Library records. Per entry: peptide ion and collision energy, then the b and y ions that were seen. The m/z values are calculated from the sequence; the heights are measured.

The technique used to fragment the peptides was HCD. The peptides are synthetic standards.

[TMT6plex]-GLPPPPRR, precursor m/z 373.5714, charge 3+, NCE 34
175.119 (I=190) "y1"
214.640 (I=10) "y3²⁺"
263.166 (I=40) "y4²⁺"
287.192 (I=60) "b1"
311.693 (I=50) "y5²⁺"
331.220 (I=10) "y2"
360.219 (I=110) "y6²⁺"
400.276 (I=1000) "b2"
428.273 (I=140) "y3"
472.798 (I=10) "b7²⁺"
497.328 (I=20) "b3"
525.326 (I=170) "y4"
622.378 (I=70) "y5"
719.431 (I=10) "y6"

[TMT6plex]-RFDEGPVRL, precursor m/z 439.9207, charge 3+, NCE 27
132.102 (I=40) "y1"
193.639 (I=30) "b1²⁺"
242.666 (I=60) "y4²⁺"
271.176 (I=70) "y5²⁺"
288.203 (I=20) "y2"
324.687 (I=1000) "b3²⁺"
387.271 (I=30) "y3"
389.208 (I=160) "b4²⁺"
417.719 (I=150) "b5²⁺"
466.245 (I=30) "b6²⁺"
484.324 (I=120) "y4"
515.780 (I=130) "b7²⁺"
541.346 (I=230) "y5"
670.388 (I=320) "y6"

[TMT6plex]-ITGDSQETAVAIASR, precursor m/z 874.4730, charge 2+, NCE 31
175.119 (I=250) "y1"
262.151 (I=70) "y2"
333.188 (I=170) "y3"
343.254 (I=850) "b1"
444.302 (I=280) "b2"
446.272 (I=90) "y4"
501.323 (I=80) "b3"
517.309 (I=140) "y5"
616.350 (I=1000) "b4"
687.415 (I=70) "y7"
703.382 (I=80) "b5"
788.462 (I=200) "y8"
831.441 (I=90) "b6"
917.505 (I=70) "y9"
960.484 (I=120) "b7"
1045.564 (I=50) "y10"
1061.531 (I=40) "b8"
1132.596 (I=520) "y11"
1231.637 (I=70) "b10"
1247.623 (I=30) "y12"
1302.674 (I=60) "b11"
1304.644 (I=90) "y13"
1405.692 (I=210) "y14"
1415.758 (I=10) "b12"

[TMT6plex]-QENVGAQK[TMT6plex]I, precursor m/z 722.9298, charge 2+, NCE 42
358.229 (I=950) "b1"
487.271 (I=670) "b2"
489.360 (I=410) "y2"
601.314 (I=1000) "b3"
617.418 (I=340) "y3"
657.383 (I=250) "b8²⁺"
688.456 (I=190) "y4"
700.383 (I=370) "b4"
745.477 (I=740) "y5"
757.404 (I=490) "b5"
828.441 (I=320) "b6"
844.545 (I=280) "y6"
956.500 (I=270) "b7"
958.588 (I=250) "y7"
1087.631 (I=250) "y8"